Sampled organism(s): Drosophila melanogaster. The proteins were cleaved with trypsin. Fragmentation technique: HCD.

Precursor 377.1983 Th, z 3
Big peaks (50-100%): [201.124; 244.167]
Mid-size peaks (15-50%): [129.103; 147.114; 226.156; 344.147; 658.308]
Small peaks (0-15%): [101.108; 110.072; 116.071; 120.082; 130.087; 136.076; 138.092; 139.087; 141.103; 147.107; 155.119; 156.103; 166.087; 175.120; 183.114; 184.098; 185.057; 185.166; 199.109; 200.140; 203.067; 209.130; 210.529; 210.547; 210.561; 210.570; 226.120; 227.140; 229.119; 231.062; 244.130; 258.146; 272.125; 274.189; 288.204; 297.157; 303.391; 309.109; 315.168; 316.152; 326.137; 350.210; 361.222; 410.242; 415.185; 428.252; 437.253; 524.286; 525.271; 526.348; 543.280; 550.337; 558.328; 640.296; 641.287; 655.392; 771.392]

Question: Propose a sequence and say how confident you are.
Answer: DLDDLAKDPK
Chance of being right: 0.99

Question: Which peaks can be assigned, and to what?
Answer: 101.11 (imm K); 129.10 (y1-18); 130.09 (y1-17); 147.11 (y1); 200.14 (int AK); 201.12 (a2); 203.07 (int DD-28); 226.16 (y2-18); 227.14 (y2-17); 229.12 (b2); 231.06 (int DD); 244.13 (int KD); 244.17 (y2); 315.17 (int AKD); 316.15 (a3); 326.14 (b3-18); 344.15 (b3); 415.19 (int DDLA); 428.25 (int DLAK); 558.33 (y5); 771.39 (b7)

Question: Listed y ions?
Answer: y1, y2 and y5.

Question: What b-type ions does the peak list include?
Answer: b2, b3 and b7.

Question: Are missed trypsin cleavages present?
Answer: Count: 1. Location: after K7.

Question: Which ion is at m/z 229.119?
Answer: m/z 229.119 represents b2, namely the first 2 residues (DL), charge 1+.